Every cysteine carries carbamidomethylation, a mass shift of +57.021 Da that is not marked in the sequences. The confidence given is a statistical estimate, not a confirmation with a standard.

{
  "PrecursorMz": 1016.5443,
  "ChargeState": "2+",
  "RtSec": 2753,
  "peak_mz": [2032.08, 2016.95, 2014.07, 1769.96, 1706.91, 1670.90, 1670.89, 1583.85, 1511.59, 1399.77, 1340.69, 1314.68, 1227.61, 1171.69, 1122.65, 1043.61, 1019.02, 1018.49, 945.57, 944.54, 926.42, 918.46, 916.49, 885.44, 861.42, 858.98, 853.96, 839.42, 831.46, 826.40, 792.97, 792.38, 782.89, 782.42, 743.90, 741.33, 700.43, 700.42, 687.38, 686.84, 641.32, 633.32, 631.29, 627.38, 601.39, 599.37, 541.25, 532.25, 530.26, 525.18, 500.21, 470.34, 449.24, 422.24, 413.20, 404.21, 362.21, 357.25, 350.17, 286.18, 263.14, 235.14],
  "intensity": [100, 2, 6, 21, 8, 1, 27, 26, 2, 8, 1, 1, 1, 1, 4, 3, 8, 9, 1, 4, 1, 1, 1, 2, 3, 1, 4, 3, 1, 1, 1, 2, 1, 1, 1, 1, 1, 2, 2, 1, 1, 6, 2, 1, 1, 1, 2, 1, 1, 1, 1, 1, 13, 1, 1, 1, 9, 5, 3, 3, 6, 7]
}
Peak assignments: 357.25: y3; 470.34: y4; 599.37: y5; 700.42: y6; 831.46: y7; 944.54: y8; 1043.61: y9; 1171.69: y10; 1399.77: y12; 743.90: y13(2+); 1583.85: y14; 1670.89: y15; 1769.96: y16; 263.14: b2; 362.21: b3; 449.24: b4; 633.32: b6; 861.42: b8; 1314.68: b12-H2O; 235.14: a2; 2032.08: precursor; 286.18: int VVS
Match: YVVSPSPMQVLMTEILPK
Probability: 99%
Theoretical neutral mass: 2031.0785 Da
Precursor mass error: -2.2 ppm
Intensity explained: 74%
Backbone bonds with an ion: 13 of 17
Protein match: 11-cis retinol dehydrogenase (CCNA_02954, A0A0H3CB30)
Location: 252-269
Protein's organism: Caulobacter vibrioides
Observed mass: 2031.074 Da

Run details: The sample analysed here came from Caulobacter vibrioides NA1000. Protease: trypsin. Spectra from timsTOF Pro.